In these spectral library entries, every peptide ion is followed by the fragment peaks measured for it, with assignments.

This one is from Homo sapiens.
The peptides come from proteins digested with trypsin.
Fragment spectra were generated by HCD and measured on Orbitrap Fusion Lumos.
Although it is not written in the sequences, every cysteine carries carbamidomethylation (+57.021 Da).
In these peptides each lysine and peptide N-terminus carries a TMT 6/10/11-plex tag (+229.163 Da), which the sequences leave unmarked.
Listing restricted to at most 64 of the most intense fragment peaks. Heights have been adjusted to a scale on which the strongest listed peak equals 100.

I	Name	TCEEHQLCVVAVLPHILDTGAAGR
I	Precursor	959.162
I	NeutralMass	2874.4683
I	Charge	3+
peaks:
<110.071, 23> = immonium H
<120.080, 7>
<175.119, 7> = y1
<178.323, 74>
<178.342, 11>
<207.124, 6> = int PH-CO
<230.170, 13> = tag ion
<235.118, 24> = int PH
<247.144, 7>
<254.150, 16>
<297.191, 6>
<318.181, 37>
<325.187, 39>
<348.203, 7> = int LPH
<376.275, 6>
<396.259, 12>
<424.255, 38>
<443.700, 21> = b5^2
<452.213, 16>
<493.732, 9>
<505.770, 9> = y10^2
<507.730, 66> = b6^2
<529.297, 50>
<532.284, 34> = y6
<554.297, 14> = y11^2
<564.271, 50> = b7^2
<571.326, 12>
<598.783, 34>
<620.296, 7> = b3
<630.289, 24> = y7-NH3
<642.374, 13>
<644.286, 64> = b8^2
<647.311, 11> = y7
<648.317, 21>
<679.827, 11>
<680.327, 14>
<693.821, 42> = b9^2
<721.353, 6>
<741.425, 6>
<743.354, 37> = b10^2
<749.336, 17> = b4
<755.453, 6>
<760.397, 21> = y8
<761.390, 10>
<778.873, 33> = b11^2
<873.480, 19> = y9
<886.392, 23> = b5
<907.479, 7>
<1010.512, 9>
<1011.537, 5>
<1014.445, 10> = b6
<1107.588, 100> = y11
<1127.549, 9> = b7
<1163.059, 9>
<1163.581, 11> = b18-H2O^2
<1220.667, 19> = y12
<1221.655, 11>
<1311.606, 12>
<1319.736, 8> = y13
<1320.753, 9>
<1390.786, 10> = y14
<1391.775, 15>
<1489.856, 8> = y15
<1490.841, 9>
Reliability: 99%

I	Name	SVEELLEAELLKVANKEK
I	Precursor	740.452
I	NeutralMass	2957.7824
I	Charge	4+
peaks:
<120.080, 17>
<136.075, 8>
<159.091, 5>
<178.327, 24>
<230.170, 33> = tag ion
<300.154, 6>
<317.203, 9> = b1
<343.255, 6>
<376.277, 13> = y1
<456.338, 7>
<488.813, 7> = y4^2
<515.287, 6>
<524.334, 10> = y5^2
<545.315, 7> = b3
<573.866, 10> = y6^2
<577.389, 13> = y9^3
<644.082, 17> = y11^3
<674.357, 27> = b4
<676.883, 6>
<687.094, 7> = y12^3
<699.417, 7>
<712.400, 7>
<712.903, 8>
<717.394, 9>
<724.786, 7> = y13^3
<735.950, 12> = prec-H2O^4
<736.201, 27> = prec-NH3^4
<736.447, 15> = prec-NH3^4 M+1
<736.693, 6> = prec-NH3^4 M+2
<752.495, 17> = y7^2
<769.428, 8> = b5-H2O
<769.912, 6>
<770.419, 11>
<786.452, 8>
<787.443, 35> = b5
<805.439, 10>
<805.934, 13>
<809.035, 16> = y8^2
<861.839, 6> = b17^3
<862.483, 6>
<865.575, 13> = y9^2
<887.527, 7>
<900.522, 14> = b6
<904.484, 6>
<905.489, 7>
<907.025, 11>
<907.540, 10>
<910.546, 12>
<928.888, 5>
<930.100, 7> = y10^2
<934.557, 16>
<934.893, 52>
<935.229, 100>
<965.617, 14> = y11^2
<992.595, 5>
<1000.548, 8>
<1001.557, 13>
<1029.570, 12> = b7
<1030.141, 18> = y12^2
<1047.650, 10> = y5
<1086.680, 8> = y13^2
<1100.605, 7> = b8
<1229.637, 9> = b9
<1323.762, 7>
Reliability: 99%

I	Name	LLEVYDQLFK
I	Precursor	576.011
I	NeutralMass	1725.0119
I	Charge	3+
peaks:
<120.080, 22> = immonium F
<133.060, 5>
<136.075, 54> = immonium Y
<171.113, 15>
<175.119, 12>
<178.332, 24>
<181.097, 8>
<195.113, 4>
<197.128, 4>
<199.107, 10>
<230.170, 34> = tag ion
<244.093, 9> = int DQ
<252.135, 11>
<262.175, 4> = y2^2
<270.145, 5>
<279.098, 16> = int YD
<296.160, 4>
<343.256, 10> = b1
<357.140, 6>
<373.744, 4>
<376.276, 90> = y1
<393.225, 31>
<399.286, 4>
<405.215, 4>
<433.210, 4>
<455.829, 16>
<456.336, 16> = b2
<463.308, 6>
<475.346, 14>
<502.268, 4>
<508.253, 9>
<523.345, 100> = y2
<527.774, 23>
<557.387, 5> = a3
<558.381, 6>
<573.388, 12>
<585.382, 58> = b3
<587.411, 5>
<621.337, 14>
<636.426, 30> = y3
<656.451, 4> = a4
<666.439, 4> = b4-H2O
<684.450, 65> = b4
<747.461, 8> = y4-NH3
<759.375, 9>
<764.487, 4> = y4
<784.400, 12>
<785.402, 28>
<847.513, 17> = b5
<855.437, 21>
<856.440, 50>
<879.517, 4> = y5
<910.648, 5>
<939.470, 4>
<956.487, 17>
<957.488, 74>
<962.539, 19> = b6
<967.468, 9>
<980.561, 4>
<1036.525, 5>
<1053.538, 11>
<1054.540, 85>
<1090.597, 13> = b7
<1091.599, 15> = b7 M+1
Reliability: 99%

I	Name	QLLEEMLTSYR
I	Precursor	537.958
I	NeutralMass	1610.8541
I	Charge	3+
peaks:
<110.070, 16>
<120.080, 32>
<136.075, 18> = immonium Y
<147.112, 5>
<158.091, 4> = y1-NH3
<159.091, 6>
<167.080, 4>
<175.118, 23> = y1
<178.330, 42>
<183.149, 6>
<187.143, 4>
<201.122, 6>
<217.136, 8>
<223.107, 5>
<230.169, 32> = tag ion
<233.095, 4>
<241.081, 8> = int EE-H2O
<249.158, 6>
<259.092, 8> = int EE
<281.051, 4>
<301.058, 4>
<320.123, 4>
<321.155, 8> = y2-NH3
<330.235, 4> = a1
<338.181, 12> = y2
<358.228, 46> = b1
<364.746, 9>
<376.276, 13>
<386.257, 4>
<408.187, 4> = y3-NH3
<410.293, 4>
<417.034, 4>
<424.244, 4>
<425.153, 5>
<425.213, 29> = y3
<443.316, 5> = a2
<471.312, 82> = b2
<473.329, 4>
<489.357, 5>
<499.339, 4>
<509.238, 5> = y4-NH3
<509.344, 5>
<526.260, 90> = y4
<530.314, 10>
<556.400, 4> = a3
<584.396, 52> = b3
<621.334, 9> = y5-H2O
<639.345, 67> = y5
<685.436, 7>
<687.333, 5>
<713.438, 59> = b4
<770.383, 33> = y6
<800.423, 4>
<814.481, 13> = a5
<824.466, 5> = b5-H2O
<842.480, 100> = b5
<881.424, 8> = y7-H2O
<884.525, 5>
<899.430, 20> = y7
<945.525, 5> = a6
<973.522, 26> = b6
<992.462, 4>
<1010.474, 5>
<1028.472, 12> = y8
Reliability: 99%

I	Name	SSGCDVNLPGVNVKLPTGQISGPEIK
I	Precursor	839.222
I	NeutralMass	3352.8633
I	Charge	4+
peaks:
<110.071, 7>
<155.081, 10> = int PG
<159.091, 17>
<175.119, 5>
<178.333, 22>
<227.102, 8> = int PE
<230.170, 35> = tag ion
<248.179, 5>
<254.150, 5> = int PGV
<323.155, 5>
<345.154, 7>
<358.232, 20> = y4^2
<368.193, 8> = int PGVN
<368.659, 5>
<376.276, 47> = y1
<384.187, 8> = int PTGQ
<404.192, 5>
<418.193, 9>
<461.254, 7> = b3
<467.263, 6> = int PGVNV
<471.351, 6> = y2-H2O
<489.360, 32> = y2
<497.273, 6> = int PTGQI
<531.757, 20>
<571.375, 8> = int NVK
<618.403, 12> = y3
<621.287, 11> = b4
<684.463, 5> = int NVKL
<715.454, 35> = y4
<735.305, 5>
<736.313, 85> = b5
<764.797, 5> = y18^3
<772.476, 36> = y5
<824.515, 21> = int PGVNVK
<835.383, 34> = b6
<841.491, 5> = y6-H2O
<859.508, 54> = y6
<909.613, 5>
<913.558, 20> = y13^2
<921.428, 11> = a7
<929.997, 5>
<937.599, 27>
<943.514, 18> = b14^2
<949.423, 100> = b7
<963.078, 6>
<965.849, 6>
<966.176, 15>
<972.583, 8> = y7
<991.556, 5>
<1000.055, 17> = b15^2
<1003.547, 5>
<1020.115, 18> = y15^2
<1034.515, 14> = a8
<1062.507, 46> = b8
<1066.631, 5>
<1098.655, 5>
<1137.671, 6> = y18-H2O^2
<1138.178, 9> = y18-NH3^2
<1146.687, 55> = y18^2
<1157.671, 5> = y9
<1180.685, 5>
<1191.638, 9> = b19^2
<1320.763, 8>
<1355.765, 20> = y11
Reliability: 99%